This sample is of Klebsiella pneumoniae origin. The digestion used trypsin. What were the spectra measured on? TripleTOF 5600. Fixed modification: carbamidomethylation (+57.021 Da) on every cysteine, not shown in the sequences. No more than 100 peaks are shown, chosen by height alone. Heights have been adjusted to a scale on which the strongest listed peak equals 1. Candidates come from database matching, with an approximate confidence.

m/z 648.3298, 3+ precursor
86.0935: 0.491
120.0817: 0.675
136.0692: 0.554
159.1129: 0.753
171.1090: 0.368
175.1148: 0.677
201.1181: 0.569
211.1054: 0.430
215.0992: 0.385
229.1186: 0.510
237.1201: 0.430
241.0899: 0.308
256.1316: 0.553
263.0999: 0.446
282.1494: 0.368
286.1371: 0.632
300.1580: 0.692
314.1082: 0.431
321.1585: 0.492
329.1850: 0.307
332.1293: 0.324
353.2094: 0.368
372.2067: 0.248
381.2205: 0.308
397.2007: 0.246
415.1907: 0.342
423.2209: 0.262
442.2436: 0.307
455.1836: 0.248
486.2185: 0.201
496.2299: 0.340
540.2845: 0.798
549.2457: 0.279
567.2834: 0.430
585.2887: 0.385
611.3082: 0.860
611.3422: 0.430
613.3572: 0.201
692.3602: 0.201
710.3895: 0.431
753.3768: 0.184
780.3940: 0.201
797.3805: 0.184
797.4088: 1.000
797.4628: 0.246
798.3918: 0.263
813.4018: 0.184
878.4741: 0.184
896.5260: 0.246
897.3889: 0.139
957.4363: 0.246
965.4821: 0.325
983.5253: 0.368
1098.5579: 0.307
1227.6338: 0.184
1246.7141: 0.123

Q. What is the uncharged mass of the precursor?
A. Using (m/z − 1.00728) × 3, the mass is 1941.968 Da.

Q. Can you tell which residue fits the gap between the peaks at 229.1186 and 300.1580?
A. Observed difference: 71.0394. Matching residue: alanine (A). Residue mass: 71.0371.

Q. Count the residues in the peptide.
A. Number of residues: 18.

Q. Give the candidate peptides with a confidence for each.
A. EVAVDAIFDSVSVATTYR (prob. 0.99)

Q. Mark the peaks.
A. {"797.4088": "y7", "611.3082": "y5", "540.2845": "y4", "300.1580": "b3", "120.0817": "immonium F", "229.1186": "b2", "321.1585": "y2-17", "86.0935": "immonium L/I", "710.3895": "y6", "211.1054": "b2-18", "567.2834": "b6-18", "585.2887": "b6", "282.1494": "b3-18", "983.5253": "y9", "381.2205": "b4-18", "1098.5579": "y10", "780.3940": "y7-17", "692.3602": "y6-18", "813.4018": "y15-18^2", "878.4741": "y8-18", "1227.6338": "y11-18"}

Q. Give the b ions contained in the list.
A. b2, b3 and b6.